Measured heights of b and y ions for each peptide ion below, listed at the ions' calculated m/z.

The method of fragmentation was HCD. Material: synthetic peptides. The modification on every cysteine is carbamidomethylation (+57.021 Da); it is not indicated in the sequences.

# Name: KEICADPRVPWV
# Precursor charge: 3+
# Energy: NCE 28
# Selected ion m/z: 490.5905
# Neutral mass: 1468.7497
<118.0863, 9999> (y_1+)
<258.1448, 184> (b_2+)
<266.1334, 326> (b_4++)
<301.6520, 136> (b_5++)
<304.1656, 627> (y_2+)
<359.1654, 288> (b_6++)
<371.2289, 930> (b_3+)
<377.2239, 1531> (y_6++)
<401.2183, 731> (y_3+)
<485.7424, 1539> (b_8++)
<500.2867, 186> (y_4+)
<531.2595, 934> (b_4+)
<535.2766, 4458> (b_9++)
<583.8030, 2666> (b_10++)
<602.2966, 771> (b_5+)
<671.3347, 185> (y_11++)
<676.8427, 9140> (b_11++)
<717.3236, 7114> (b_6+)
<753.4406, 1390> (y_6+)
<814.3763, 95> (b_7+)
<1069.5459, 86> (b_9+)
$$$$

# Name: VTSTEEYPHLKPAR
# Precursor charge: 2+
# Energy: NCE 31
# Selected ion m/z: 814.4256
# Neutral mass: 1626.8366
<175.1190, 2785> (y_1+)
<201.1234, 1027> (b_2+)
<343.2088, 4770> (y_3+)
<409.7534, 1346> (y_7++)
<471.3038, 2817> (y_4+)
<491.2851, 696> (y_8++)
<518.2457, 261> (b_5+)
<555.8063, 367> (y_9++)
<584.3879, 1404> (y_5+)
<620.3276, 457> (y_10++)
<647.2883, 468> (b_6+)
<670.8515, 1246> (y_11++)
<714.3675, 2494> (y_12++)
<721.4468, 1064> (y_6+)
<764.8914, 2351> (y_13++)
<810.3516, 227> (b_7+)
<818.4995, 9999> (y_7+)
<981.5629, 3276> (y_8+)
<1044.4633, 648> (b_9+)
<1110.6055, 2496> (y_9+)
<1157.5474, 814> (b_10+)
<1239.6481, 1595> (y_10+)
<1285.6423, 654> (b_11+)
<1340.6957, 842> (y_11+)
<1427.7278, 1924> (y_12+)
$$$$

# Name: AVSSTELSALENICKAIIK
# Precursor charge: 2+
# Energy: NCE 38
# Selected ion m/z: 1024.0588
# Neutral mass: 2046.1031
<147.1128, 6806> (y_1+)
<171.1128, 9999> (b_2+)
<258.1448, 5746> (b_3+)
<260.1969, 6811> (y_2+)
<345.1768, 446> (b_4+)
<373.2809, 2098> (y_3+)
<444.3181, 4494> (y_4+)
<446.2245, 577> (b_5+)
<572.4130, 4043> (y_5+)
<575.2672, 2132> (b_6+)
<688.3512, 1366> (b_7+)
<732.4437, 7470> (y_6+)
<845.5277, 2761> (y_7+)
<939.0060, 391> (y_17++)
<959.5707, 4406> (y_8+)
<1088.6133, 4890> (y_9+)
<1201.6973, 4936> (y_10+)
<1272.7344, 4755> (y_11+)
<1359.7665, 7485> (y_12+)
<1472.8505, 1882> (y_13+)
<1601.8931, 507> (y_14+)
$$$$

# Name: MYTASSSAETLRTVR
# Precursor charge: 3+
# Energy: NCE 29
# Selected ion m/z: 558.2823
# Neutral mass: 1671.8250
<175.1190, 929> (y_1+)
<295.1111, 762> (b_2+)
<396.1588, 464> (b_3+)
<516.7935, 303> (y_9++)
<560.3094, 908> (y_10++)
<603.8255, 2810> (y_11++)
<639.3441, 2868> (y_12++)
<689.8679, 9999> (y_13++)
<771.3995, 2690> (y_14++)
$$$$

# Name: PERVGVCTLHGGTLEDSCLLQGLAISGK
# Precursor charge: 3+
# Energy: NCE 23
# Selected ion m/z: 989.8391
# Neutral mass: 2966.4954
<147.1128, 1971> (y_1+)
<204.1343, 2278> (y_2+)
<291.1663, 9999> (y_3+)
<404.2504, 2339> (y_4+)
<475.2875, 5331> (y_5+)
<506.7658, 1472> (b_9++)
<575.2953, 6166> (b_10++)
<588.3715, 1576> (y_6+)
<603.8060, 1611> (b_11++)
<645.3930, 6171> (y_7+)
<739.3826, 3820> (b_14++)
<773.4516, 3977> (y_8+)
<802.4216, 1371> (y_15++)
<803.9039, 5361> (b_15++)
<861.4174, 8173> (b_16++)
<886.5356, 4563> (y_9+)
<904.9334, 2217> (b_17++)
<978.4964, 7841> (y_19++)
<984.9487, 1838> (b_18++)
<999.6197, 1898> (y_10+)
<1012.5244, 4135> (b_9+)
<1041.4907, 6659> (b_19++)
<1098.0328, 5634> (b_20++)
<1149.5834, 2374> (b_10+)
<1162.0621, 3281> (b_21++)
<1190.5729, 2469> (b_22++)
<1246.6824, 4499> (y_12+)
<1247.1149, 3891> (b_23++)
<1282.6334, 6274> (b_24++)
<1339.1754, 2734> (b_25++)
<1361.7094, 2629> (y_13+)
<1371.2073, 6093> (y_26++)
<1490.7520, 2220> (y_14+)
<1818.9266, 2176> (y_18+)
$$$$

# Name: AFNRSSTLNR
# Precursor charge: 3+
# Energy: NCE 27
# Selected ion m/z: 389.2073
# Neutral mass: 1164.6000
<175.1190, 376> (y_1+)
<201.6266, 48> (y_3++)
<219.1128, 375> (b_2+)
<245.1321, 71> (b_4++)
<252.1505, 70> (y_4++)
<288.6481, 28> (b_5++)
<289.1619, 632> (y_2+)
<332.1641, 11> (b_6++)
<402.2459, 917> (y_3+)
<417.2330, 339> (y_7++)
<439.2299, 26> (b_8++)
<474.2545, 9999> (y_8++)
<489.2568, 90> (b_4+)
<503.2936, 698> (y_4+)
<547.7887, 5605> (y_9++)
<576.2889, 86> (b_5+)
<590.3256, 281> (y_5+)
<663.3209, 165> (b_6+)
<677.3577, 338> (y_6+)
<764.3686, 117> (b_7+)
$$$$

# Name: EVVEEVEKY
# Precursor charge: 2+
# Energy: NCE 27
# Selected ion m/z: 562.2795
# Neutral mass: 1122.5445
<182.0812, 2035> (y_1+)
<229.1183, 7206> (b_2+)
<310.1761, 7021> (y_2+)
<328.1867, 718> (b_3+)
<398.6898, 198> (y_6++)
<439.2187, 4809> (y_3+)
<448.2240, 1714> (y_7++)
<457.2293, 1097> (b_4+)
<538.2871, 3054> (y_4+)
<586.2719, 1595> (b_5+)
<667.3297, 6586> (y_5+)
<685.3403, 346> (b_6+)
<796.3723, 9999> (y_6+)
<814.3829, 224> (b_7+)
<895.4407, 9667> (y_7+)
<942.4778, 259> (b_8+)
<994.5092, 416> (y_8+)
$$$$

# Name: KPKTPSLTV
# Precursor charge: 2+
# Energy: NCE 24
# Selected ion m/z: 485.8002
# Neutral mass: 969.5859
<118.0863, 855> (y_1+)
<219.1339, 5722> (y_2+)
<226.1550, 647> (b_2+)
<332.2180, 196> (y_3+)
<354.2500, 247> (b_3+)
<376.7369, 1211> (b_7++)
<419.2500, 274> (y_4+)
<421.7527, 873> (y_8++)
<427.2607, 9999> (b_8++)
<455.2976, 529> (b_4+)
<516.3028, 860> (y_5+)
<617.3505, 349> (y_6+)
<639.3824, 495> (b_6+)
<745.4454, 766> (y_7+)
<752.4665, 5288> (b_7+)
<842.4982, 3708> (y_8+)
<853.5142, 1488> (b_8+)
$$$$

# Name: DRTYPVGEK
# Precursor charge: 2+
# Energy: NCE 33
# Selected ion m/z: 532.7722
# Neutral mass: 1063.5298
<147.1128, 9999> (y_1+)
<272.1353, 623> (b_2+)
<276.1554, 2010> (y_2+)
<317.1532, 2127> (b_5++)
<333.1768, 8080> (y_3+)
<366.6874, 215> (b_6++)
<373.1830, 757> (b_3+)
<395.1981, 899> (b_7++)
<432.2453, 560> (y_4+)
<475.2587, 7782> (y_8++)
<529.2980, 3242> (y_5+)
<536.2463, 6674> (b_4+)
<633.2991, 645> (b_5+)
<692.3614, 482> (y_6+)
<732.3675, 7695> (b_6+)
<789.3890, 7177> (b_7+)
<793.4091, 677> (y_7+)
<918.4316, 8676> (b_8+)
$$$$

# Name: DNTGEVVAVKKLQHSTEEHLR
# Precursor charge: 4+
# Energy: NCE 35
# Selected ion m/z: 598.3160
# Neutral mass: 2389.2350
<175.1190, 8022> (y_1+)
<213.1346, 387> (y_3++)
<230.0771, 9999> (b_2+)
<277.6559, 375> (y_4++)
<288.2030, 1952> (y_2+)
<331.1248, 1042> (b_3+)
<381.2119, 451> (b_11+++)
<392.7010, 524> (y_6++)
<425.2619, 2900> (y_3+)
<436.2170, 1315> (y_7++)
<459.9126, 356> (y_11+++)
<502.6110, 1047> (y_12+++)
<504.7465, 3252> (y_8++)
<535.6337, 1175> (y_13+++)
<536.2898, 536> (b_15+++)
<554.3045, 3464> (y_4+)
<559.3128, 4948> (y_14+++)
<568.7758, 788> (y_9++)
<592.3356, 7963> (y_15+++)
<625.3584, 4738> (y_16+++)
<668.3726, 1776> (y_17+++)
<683.3471, 2986> (y_5+)
<687.3798, 5561> (y_18+++)
<689.3653, 5639> (y_11++)
<721.0623, 2937> (y_19+++)
<753.4128, 7494> (y_12++)
<784.3948, 4213> (y_6+)
<802.9470, 3855> (y_13++)
<838.4656, 9179> (y_14++)
<871.4268, 5546> (y_7+)
<887.9998, 5439> (y_15++)
<937.5340, 1156> (y_16++)
<1008.4857, 2505> (y_8+)
<1030.5660, 485> (y_18++)
<1136.5443, 1205> (y_9+)
<1249.6284, 1092> (y_10+)
<1377.7234, 262> (y_11+)
$$$$

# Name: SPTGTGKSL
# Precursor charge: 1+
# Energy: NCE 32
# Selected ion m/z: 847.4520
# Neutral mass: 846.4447
<185.0921, 1144> (b_2+)
<343.1612, 1449> (b_4+)
<347.2289, 2267> (y_3+)
<404.2504, 3249> (y_4+)
<444.2089, 3217> (b_5+)
<501.2303, 2646> (b_6+)
<505.2980, 2264> (y_5+)
<562.3195, 4689> (y_6+)
<629.3253, 9999> (b_7+)
<663.3672, 2588> (y_7+)
<716.3574, 4716> (b_8+)
<760.4199, 2472> (y_8+)
$$$$

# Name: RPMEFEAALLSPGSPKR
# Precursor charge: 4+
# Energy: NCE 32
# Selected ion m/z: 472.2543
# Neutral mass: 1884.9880
<175.1190, 1042> (y_1+)
<193.1045, 54> (b_3++)
<200.6370, 94> (y_3++)
<244.1530, 137> (y_4++)
<254.1611, 624> (b_2+)
<257.6258, 114> (b_4++)
<272.6637, 211> (y_5++)
<303.2139, 57> (y_2+)
<318.8625, 131> (y_9+++)
<321.1901, 9999> (y_6++)
<331.1600, 173> (b_5++)
<364.7061, 5786> (y_7++)
<385.2016, 811> (b_3+)
<395.6812, 660> (b_6++)
<400.2667, 903> (y_3+)
<421.2481, 1825> (y_8++)
<431.1998, 698> (b_7++)
<466.7184, 323> (b_8++)
<477.7902, 1043> (y_9++)
<513.3087, 727> (y_10++)
<514.2442, 4548> (b_4+)
<523.2604, 186> (b_9++)
<544.3202, 2292> (y_5+)
<548.8273, 498> (y_11++)
<613.3486, 67> (y_12++)
<641.3729, 7231> (y_6+)
<661.3126, 3086> (b_5+)
<728.4050, 4865> (y_7+)
<790.3552, 3872> (b_6+)
<841.4890, 1465> (y_8+)
<861.3923, 2008> (b_7+)
<932.4294, 1593> (b_8+)
<954.5731, 154> (y_9+)
<1045.5135, 203> (b_9+)
$$$$